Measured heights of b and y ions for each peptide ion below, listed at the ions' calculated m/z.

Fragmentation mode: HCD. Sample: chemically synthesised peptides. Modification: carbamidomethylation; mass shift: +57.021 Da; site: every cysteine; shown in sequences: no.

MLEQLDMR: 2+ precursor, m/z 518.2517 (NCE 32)
- 175.119;44 "y1"
- 245.132;41 "b2"
- 306.159;89 "y2"
- 331.668;1 "y5^2"
- 374.174;11 "b3"
- 396.189;1 "y6^2"
- 421.186;18 "y3"
- 452.731;2 "y7^2"
- 534.270;27 "y4"
- 662.329;51 "y5"
- 791.372;100 "y6"
- 904.456;36 "y7"

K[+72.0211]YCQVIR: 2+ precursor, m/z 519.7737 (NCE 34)
- 175.119;100 "y1"
- 288.203;54 "y2"
- 364.187;48 "b2"
- 387.271;51 "y3"
- 515.330;94 "y4"

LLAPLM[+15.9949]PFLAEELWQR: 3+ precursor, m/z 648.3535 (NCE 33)
- 175.119;42 "y1"
- 227.175;75 "b2"
- 245.132;19 "y3^2"
- 298.213;15 "b3"
- 303.178;24 "y2"
- 395.265;6 "b4"
- 489.257;65 "y3"
- 508.349;19 "b5"
- 602.341;48 "y4"
- 655.385;34 "b6"
- 731.383;64 "y5"
- 860.426;62 "y6"
- 899.506;9 "b8"
- 931.463;100 "y7"
- 1012.590;10 "b9"
- 1044.547;73 "y8"
- 1191.616;7 "y9"
- 1288.668;73 "y10"

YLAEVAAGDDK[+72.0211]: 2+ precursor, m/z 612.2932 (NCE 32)
- 219.134;6 "y1"
- 277.155;68 "b2"
- 334.161;13 "y2"
- 348.192;58 "b3"
- 449.188;21 "y3"
- 477.234;23 "b4"
- 506.209;40 "y4"
- 576.303;5 "b5"
- 577.246;16 "y5"
- 648.284;52 "y6"
- 747.352;39 "y7"
- 775.398;26 "b8"
- 876.395;33 "y8"
- 947.432;100 "y9"
- 1060.516;1 "y10"

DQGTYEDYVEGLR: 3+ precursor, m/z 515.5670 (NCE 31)
- 175.119;62 "y1"
- 244.093;10 "b2"
- 287.171;4 "y5^2"
- 288.203;3 "y2"
- 301.114;6 "b3"
- 345.224;45 "y3"
- 368.703;1 "y6^2"
- 402.162;11 "b4"
- 474.267;100 "y4"
- 565.225;3 "b5"
- 573.336;35 "y5"
- 694.268;5 "b6"
- 736.399;7 "y6"
- 809.295;9 "b7"
- 851.426;4 "y7"
- 972.358;6 "b8"
- 980.468;3 "y8"
- 1071.427;1 "b9"

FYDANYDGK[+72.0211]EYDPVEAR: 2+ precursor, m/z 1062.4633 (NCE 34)
- 175.119;11 "y1"
- 246.156;20 "y2"
- 311.139;7 "b2"
- 375.199;8 "y3"
- 426.166;18 "b3"
- 474.267;1 "y4"
- 497.203;3 "b4"
- 571.320;100 "y5"
- 611.246;2 "b5"
- 686.347;7 "y6"
- 774.309;1 "b6"
- 849.410;11 "y7"
- 978.453;14 "y8"
- 1178.569;4 "y9"
- 1235.590;22 "y10"
- 1350.617;18 "y11"
- 1513.681;7 "y12"
- 1627.724;5 "y13"
- 1698.761;2 "y14"
- 1813.787;3 "y15"